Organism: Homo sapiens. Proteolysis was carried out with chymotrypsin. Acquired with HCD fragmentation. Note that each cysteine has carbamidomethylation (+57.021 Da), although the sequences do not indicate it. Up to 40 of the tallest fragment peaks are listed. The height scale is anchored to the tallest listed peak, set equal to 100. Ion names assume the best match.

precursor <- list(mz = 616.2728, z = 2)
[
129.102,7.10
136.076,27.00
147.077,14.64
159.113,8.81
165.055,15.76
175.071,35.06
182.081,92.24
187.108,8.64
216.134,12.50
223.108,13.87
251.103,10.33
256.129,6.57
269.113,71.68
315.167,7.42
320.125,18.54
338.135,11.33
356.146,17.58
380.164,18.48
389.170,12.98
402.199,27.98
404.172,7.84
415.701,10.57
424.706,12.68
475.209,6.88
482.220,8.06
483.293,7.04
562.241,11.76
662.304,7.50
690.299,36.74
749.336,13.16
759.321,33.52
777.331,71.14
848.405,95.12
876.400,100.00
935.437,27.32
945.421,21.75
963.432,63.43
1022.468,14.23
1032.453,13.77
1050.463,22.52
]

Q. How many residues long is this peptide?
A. 11 amino acid residues.

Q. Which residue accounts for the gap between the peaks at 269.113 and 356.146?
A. A gap of 87.033 fits serine (S), residue mass 87.032.

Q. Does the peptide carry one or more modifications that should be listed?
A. No, none to report.

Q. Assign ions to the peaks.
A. Imm-Y = 136.076 | internal SS-CO = 147.077 | internal SV-CO = 159.113 | internal SS = 175.071 | y1 = 182.081 | internal SV = 187.108 | y2-H2O = 251.103 | y2 = 269.113 | internal QSV = 315.167 | y3-H2O = 338.135 | y3 = 356.146 | b7-H2O++ = 380.164 | b7++ = 389.170 | internal SQSV = 402.199 | b3 = 404.172 | b4 = 475.209 | b9++ = 482.220 | b5 = 562.241 | a6 = 662.304 | b6 = 690.299 | a7 = 749.336 | b7-H2O = 759.321 | b7 = 777.331 | a8 = 848.405 | b8 = 876.400 | a9 = 935.437 | b9-H2O = 945.421 | b9 = 963.432 | a10 = 1022.468 | b10-H2O = 1032.453 | b10 = 1050.463

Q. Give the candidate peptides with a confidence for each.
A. {"SCRASQSVSSY": "99%"}

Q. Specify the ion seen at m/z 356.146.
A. m/z 356.146 = y3; the last 3 residues (SSY), charge 1+.

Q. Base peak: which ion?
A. m/z: 876.400 | Ion: b8 | Description: the first 8 residues (SCRASQSV), charge 1+

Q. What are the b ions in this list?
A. b3, b4, b5, b6, b7, b8, b9 and b10.